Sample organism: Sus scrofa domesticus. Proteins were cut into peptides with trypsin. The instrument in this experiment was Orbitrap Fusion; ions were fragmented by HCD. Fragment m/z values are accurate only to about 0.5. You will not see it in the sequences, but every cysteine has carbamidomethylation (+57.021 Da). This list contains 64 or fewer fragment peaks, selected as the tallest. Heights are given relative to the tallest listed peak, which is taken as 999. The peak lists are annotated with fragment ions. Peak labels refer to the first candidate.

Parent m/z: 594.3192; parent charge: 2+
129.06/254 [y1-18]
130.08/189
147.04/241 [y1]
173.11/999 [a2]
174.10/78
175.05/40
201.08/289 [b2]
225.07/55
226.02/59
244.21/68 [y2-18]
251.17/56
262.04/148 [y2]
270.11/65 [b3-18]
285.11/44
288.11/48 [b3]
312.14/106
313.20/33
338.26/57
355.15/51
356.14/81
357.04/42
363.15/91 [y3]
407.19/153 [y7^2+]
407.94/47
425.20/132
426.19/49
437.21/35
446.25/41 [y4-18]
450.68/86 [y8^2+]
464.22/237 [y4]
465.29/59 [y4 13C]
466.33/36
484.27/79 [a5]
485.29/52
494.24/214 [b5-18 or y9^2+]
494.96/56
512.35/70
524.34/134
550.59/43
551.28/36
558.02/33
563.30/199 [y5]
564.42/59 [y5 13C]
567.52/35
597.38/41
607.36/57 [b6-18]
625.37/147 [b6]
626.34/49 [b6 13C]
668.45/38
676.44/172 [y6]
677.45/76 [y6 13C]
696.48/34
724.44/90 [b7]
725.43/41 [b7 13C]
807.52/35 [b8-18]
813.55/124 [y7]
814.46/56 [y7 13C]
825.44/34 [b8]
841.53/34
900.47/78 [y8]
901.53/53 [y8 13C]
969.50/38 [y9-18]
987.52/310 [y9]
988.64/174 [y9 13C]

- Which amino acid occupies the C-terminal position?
  K, that is, lysine.

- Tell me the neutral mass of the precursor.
  1186.624 Da, which is the difference m/z − 1.00728 multiplied by 2.

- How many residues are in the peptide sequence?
  11 residues in total.

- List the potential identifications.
  SLSSHLVTTDK (prob. 0.99)

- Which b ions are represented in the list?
  b2, b3, b6, b7 and b8.

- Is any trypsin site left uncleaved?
  Missed sites: 0.

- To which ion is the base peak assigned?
  The ion at m/z 173.11 is a2, corresponding to the first 2 residues (SL), charge 1+, minus CO.